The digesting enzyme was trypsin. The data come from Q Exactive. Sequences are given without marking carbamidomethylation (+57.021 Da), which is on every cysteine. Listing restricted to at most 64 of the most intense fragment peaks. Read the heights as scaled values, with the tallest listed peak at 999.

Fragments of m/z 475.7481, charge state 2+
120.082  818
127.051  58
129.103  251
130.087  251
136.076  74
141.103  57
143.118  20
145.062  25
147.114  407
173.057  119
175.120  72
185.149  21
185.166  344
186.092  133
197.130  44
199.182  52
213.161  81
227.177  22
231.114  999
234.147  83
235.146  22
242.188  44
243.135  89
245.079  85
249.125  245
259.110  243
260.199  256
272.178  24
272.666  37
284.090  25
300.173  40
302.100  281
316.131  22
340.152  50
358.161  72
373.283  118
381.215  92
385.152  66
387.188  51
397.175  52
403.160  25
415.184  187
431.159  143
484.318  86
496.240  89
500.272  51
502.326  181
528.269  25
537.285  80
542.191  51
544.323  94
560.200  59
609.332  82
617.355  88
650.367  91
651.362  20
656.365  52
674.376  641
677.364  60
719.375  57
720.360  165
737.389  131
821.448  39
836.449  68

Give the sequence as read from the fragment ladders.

Precursor (2+) at m/z 475.7481: neutral mass 949.482 Da.

y ladder, read from the C-terminal end, beginning with water plus a proton (19.018):
y1 147.114: +128.096 = K
y2 260.199: +113.085 = L/I
y3 373.283: +113.084 = L/I
y4 502.326: +129.043 = E
y5 617.355: +115.029 = D
y6 674.376: +57.021 = G
y7 821.448: +147.072 = F
The last y ion falls 129.04 short of MH+, which corresponds to E

EFGDELLK is the matched peptide, and its calculated mass is 949.476 Da. These steps cannot tell L from I.

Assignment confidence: firm
Annotated peaks: y1 (147.114); y2 (260.199); y3 (373.283); y4 (502.326); y5 (617.355); y6 (674.376); y7 (821.448); y1-H2O (129.103); y1-NH3 (130.087); y2-H2O (242.188); y4-H2O (484.318); y5-H2O^2+ (300.173); y6-H2O (656.365); b2-H2O (259.110); b3-H2O (316.131); b4-H2O (431.159); b5-H2O (560.200); a2 (249.125); int GD-CO (145.062); int GD (173.057); int LL-CO (199.182); int LL (227.177); int EL (243.135); int DE (245.079); int GDE-H2O (284.090); int GDE (302.100); int DEL-H2O (340.152); int DEL (358.161); int GDEL (415.184); Imm-F (120.082)